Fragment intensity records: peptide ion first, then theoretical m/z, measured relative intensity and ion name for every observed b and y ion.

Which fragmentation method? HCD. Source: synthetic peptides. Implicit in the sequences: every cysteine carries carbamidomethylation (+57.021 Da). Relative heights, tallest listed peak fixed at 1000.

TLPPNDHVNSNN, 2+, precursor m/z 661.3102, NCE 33
• 133.061/182 = y1
• 215.139/258 = b2
• 247.104/130 = y2
• 334.136/80 = y3
• 448.179/86 = y4
• 457.192/23 = y8++
• 505.718/57 = y9++
• 547.247/18 = y5
• 554.244/1000 = y10++
• 684.306/71 = y6
• 799.333/14 = y7
• 913.376/38 = y8
• 1010.429/212 = y9
• 1107.481/525 = y10

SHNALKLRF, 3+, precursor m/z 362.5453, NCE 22
• 166.086/47 = y1
• 218.139/34 = y3++
• 225.098/464 = b2
• 282.187/186 = y4++
• 322.187/94 = y2
• 338.729/61 = y5++
• 339.141/153 = b3
• 374.247/81 = y6++
• 410.178/895 = b4
• 431.269/735 = y7++
• 435.271/1000 = y3
• 499.798/451 = y8++
• 523.262/315 = b5
• 563.366/788 = y4
• 676.450/58 = y5

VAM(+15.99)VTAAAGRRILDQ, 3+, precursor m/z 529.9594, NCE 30
• 147.076/30 = y1
• 171.113/210 = b2
• 262.103/11 = y2
• 318.148/158 = b3
• 375.187/3 = y3
• 417.217/14 = b4
• 429.251/3 = y7++
• 464.770/13 = y8++
• 488.271/3 = y4
• 500.288/31 = y9++
• 518.264/5 = b5
• 535.807/124 = y10++
• 586.331/658 = y11++
• 635.865/1000 = y12++
• 644.373/4 = y5
• 709.383/872 = y13++
• 721.401/11 = b14++
• 744.901/584 = y14++

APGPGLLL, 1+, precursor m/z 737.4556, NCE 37
• 169.097/403 = b2
• 226.119/362 = b3
• 245.186/266 = y2
• 323.171/169 = b4
• 380.193/396 = b5
• 493.277/766 = b6
• 512.344/955 = y5
• 569.366/228 = y6
• 606.361/216 = b7
• 666.419/1000 = y7

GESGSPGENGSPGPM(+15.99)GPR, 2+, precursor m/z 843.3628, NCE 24
• 175.119/4 = y1
• 187.071/10 = b2
• 272.172/10 = y2
• 274.103/20 = b3
• 329.193/30 = y3
• 331.125/7 = b4
• 418.157/84 = b5
• 476.229/3 = y4
• 515.210/13 = b6
• 572.231/8 = b7
• 573.281/24 = y5
• 586.262/3 = y12++
• 630.303/18 = y6
• 634.788/1000 = y13++
• 678.304/94 = y14++
• 701.274/48 = b8
• 706.815/40 = y15++
• 727.356/380 = y7
• 750.331/83 = y16++
• 814.388/42 = y8
• 814.852/6 = y17++
• 815.317/30 = b9
• 871.409/94 = y9
• 872.338/17 = b10
• 959.370/112 = b11
• 985.452/94 = y10
• 1056.423/3 = b12
• 1113.444/9 = b13
• 1114.495/26 = y11
• 1171.516/37 = y12
• 1268.569/266 = y13
• 1355.601/10 = y14
• 1357.532/10 = b15
• 1412.622/7 = y15
• 1414.554/5 = b16
• 1499.654/3 = y16

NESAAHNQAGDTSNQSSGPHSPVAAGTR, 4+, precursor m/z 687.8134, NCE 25
• 175.119/7 = y1
• 244.093/451 = b2
• 276.167/4 = y2
• 331.125/42 = b3
• 333.188/16 = y3
• 336.195/10 = y7++
• 362.654/13 = b7++
• 402.162/10 = b4
• 404.225/16 = y4
• 426.683/139 = b8++
• 451.229/8 = y14+++
• 462.202/111 = b9++
• 473.199/13 = b5
• 475.262/21 = y5
• 489.243/24 = y15+++
• 490.713/25 = b10++
• 496.767/19 = y10++
• 518.254/31 = y16+++
• 525.278/52 = y11++
• 548.226/71 = b11++
• 551.936/62 = y17+++
• 568.794/74 = y12++
• 598.750/83 = b12++
• 609.286/46 = y19+++
• 610.258/22 = b6
• 612.310/271 = y13++
• 632.965/20 = y20+++
• 642.266/19 = b13++
• 671.383/60 = y7
• 675.651/5 = y21+++
• 676.339/116 = y14++
• 699.287/12 = b14++
• 713.665/19 = y22+++
• 724.301/18 = b7
• 733.361/255 = y15++
• 758.416/30 = y8
• 759.352/60 = y23+++
• 763.317/25 = b15++
• 776.877/301 = y16++
• 783.031/99 = y24+++
• 806.710/141 = y25+++
• 827.401/173 = y17++
• 835.720/1000 = y26+++
• 852.359/44 = b8
• 878.734/71 = y27+++
• 884.914/99 = y18++
• 913.425/313 = y19++
• 923.397/31 = b9
• 948.943/90 = y20++
• 980.418/17 = b10
• 1012.973/9 = y21++
• 1069.994/27 = y22++
• 1095.445/21 = b11
• 1196.493/10 = b12
• 1283.525/6 = b13

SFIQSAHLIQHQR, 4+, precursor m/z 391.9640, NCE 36
• 175.119/348 = y1
• 220.622/79 = y3++
• 235.108/159 = b2
• 303.178/376 = y2
• 311.179/49 = y7+++
• 341.193/33 = y5++
• 397.735/48 = y6++
• 440.236/557 = y3
• 466.265/314 = y7++
• 493.272/31 = y12+++
• 501.783/41 = y8++
• 545.299/80 = y9++
• 568.295/692 = y4
• 609.329/34 = y10++
• 681.379/1000 = y5
• 794.463/908 = y6
• 931.522/187 = y7
• 1002.559/75 = y8
• 1089.591/37 = y9

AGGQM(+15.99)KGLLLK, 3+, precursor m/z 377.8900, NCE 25
• 129.066/70 = b2
• 147.113/106 = y1
• 186.087/15 = b3
• 187.144/4 = y3++
• 260.197/66 = y2
• 373.281/35 = y3
• 380.195/6 = b8++
• 409.762/27 = y7++
• 436.737/5 = b9++
• 473.791/20 = y8++
• 486.365/13 = y4
• 502.302/287 = y9++
• 530.813/1000 = y10++
• 543.386/60 = y5
• 671.481/25 = y6
• 759.382/15 = b8
• 818.517/31 = y7
• 872.466/18 = b9